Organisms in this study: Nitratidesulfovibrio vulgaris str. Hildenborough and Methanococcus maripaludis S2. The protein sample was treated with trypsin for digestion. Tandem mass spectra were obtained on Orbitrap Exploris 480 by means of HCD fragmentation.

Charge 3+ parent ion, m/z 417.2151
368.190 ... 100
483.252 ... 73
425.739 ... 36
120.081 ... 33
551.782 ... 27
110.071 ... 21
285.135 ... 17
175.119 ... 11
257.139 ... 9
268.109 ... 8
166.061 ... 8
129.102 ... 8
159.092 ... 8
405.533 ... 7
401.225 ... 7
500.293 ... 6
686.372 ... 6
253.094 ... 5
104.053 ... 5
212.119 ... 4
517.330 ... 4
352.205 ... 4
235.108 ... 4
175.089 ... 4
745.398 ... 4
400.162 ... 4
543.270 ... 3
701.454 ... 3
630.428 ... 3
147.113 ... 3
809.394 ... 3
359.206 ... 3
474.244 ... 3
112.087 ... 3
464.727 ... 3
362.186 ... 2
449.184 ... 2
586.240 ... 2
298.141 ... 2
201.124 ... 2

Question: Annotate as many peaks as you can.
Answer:
- y8^3+, 368.190
- y7^2+, 483.252
- y6^2+, 425.739
- immonium F, 120.081
- y8^2+, 551.782
- immonium H, 110.071
- b2, 285.135
- y1, 175.119
- a2, 257.139
- immonium W, 159.092
- y3-17, 401.225
- y4-17, 500.293
- y5-17, 686.372
- int HD, 253.094
- y5^2+, 352.205
- b3, 400.162
- y8-17^2+, 543.270
- y7-18^2+, 474.244
- immonium R-17, 112.087
- int DFW, 449.184
- int HDFW, 586.240

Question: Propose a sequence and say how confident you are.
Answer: FHDFWVSRR (secure, 99%)